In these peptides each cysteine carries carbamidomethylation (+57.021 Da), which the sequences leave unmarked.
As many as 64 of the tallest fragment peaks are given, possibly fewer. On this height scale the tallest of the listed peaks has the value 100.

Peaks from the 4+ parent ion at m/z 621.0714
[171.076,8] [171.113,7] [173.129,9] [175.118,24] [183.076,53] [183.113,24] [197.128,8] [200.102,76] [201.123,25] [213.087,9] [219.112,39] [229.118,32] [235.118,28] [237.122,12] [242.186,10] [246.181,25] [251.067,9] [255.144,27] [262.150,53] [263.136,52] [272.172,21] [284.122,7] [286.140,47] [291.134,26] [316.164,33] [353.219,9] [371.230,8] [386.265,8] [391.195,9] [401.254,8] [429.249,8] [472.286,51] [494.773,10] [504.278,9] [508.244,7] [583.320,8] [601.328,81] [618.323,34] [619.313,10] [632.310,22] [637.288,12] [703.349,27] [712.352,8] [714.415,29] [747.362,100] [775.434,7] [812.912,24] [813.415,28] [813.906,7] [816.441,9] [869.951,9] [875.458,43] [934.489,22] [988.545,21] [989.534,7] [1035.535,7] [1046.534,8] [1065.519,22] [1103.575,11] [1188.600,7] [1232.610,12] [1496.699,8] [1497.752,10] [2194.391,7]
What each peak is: 175.118 -> y_1, 262.150 -> y_2, 391.195 -> y_3, 504.278 -> y_4, 618.323 -> y_5, 747.362 -> y_6, 875.458 -> y_7, 988.545 -> y_8, 494.773 -> y_8^2+, 1103.575 -> y_9, 1232.610 -> y_10, 812.912 -> y_13^2+, 200.102 -> b_2, 183.076 -> b_2-NH3, 508.244 -> b_5-NH3, 284.122 -> internal-DPA, 316.164 -> internal-PAF, 353.219 -> internal-IKE-H2O, 371.230 -> internal-IKE, 429.249 -> internal-PAFI, 813.415 -> y_13^2+ isotope
Plausible peptides:
* AQLDPAFIKTYEDIKENLESR isolated at M+1 [0.90]
Chemical formula: C110H174N28O37; Theoretical neutral mass: 2479.2595 Da; From protein: 3-mercaptopyruvate sulfurtransferase (MPST, P25325); Residues: 156-176; Organism: Homo sapiens; Neutral mass: 2480.256 Da (M+1 peak); Order not fixed by the main ion series: A1-Q2, L3-I8, K9-Y11

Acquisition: Species of origin: Homo sapiens. Sample details: material: colon mucosa biopsy; clinical group: rheumatoid arthritis, gastrointestinal healthy; method: label-free LC-MS/MS, Q Exactive Plus, positive DDA. Peptides were generated by digestion with trypsin. Ion dissociation was performed by HCD.